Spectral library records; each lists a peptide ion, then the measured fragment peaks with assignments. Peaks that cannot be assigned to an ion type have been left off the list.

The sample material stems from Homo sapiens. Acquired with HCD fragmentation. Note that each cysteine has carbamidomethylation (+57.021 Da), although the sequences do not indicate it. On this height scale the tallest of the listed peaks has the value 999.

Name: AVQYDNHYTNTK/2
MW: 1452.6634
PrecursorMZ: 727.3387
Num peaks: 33
129.102 150 y1-H2O
130.086 88 y1-NH3
136.075 35 imm(Y)
143.118 917 a2
147.112 171 y1
171.113 492 b2
248.160 264 y2
264.133 71 QY-CO internal
271.178 40 a3
292.129 44 QY internal
299.172 509 b3
362.203 234 y3
407.158 67 QYD internal
463.252 338 y4
530.201 55 YDNH internal
578.255 186 y9 2+
608.297 44 y5-H2O
626.319 448 y5
633.277 551 y10-H2O 2+
633.775 999 y10-NH3 2+
642.288 300 y10 2+
691.818 194 y11 2+
718.322 60 p-H2O 2+
763.373 165 y6
828.356 139 b7
877.411 282 y7
975.405 59 y8-NH3
991.425 136 b8
992.438 513 y8
1138.481 173 y9-NH3
1155.499 684 y9
1266.544 295 y10-NH3
1283.566 233 y10
Posterior probability: 0.99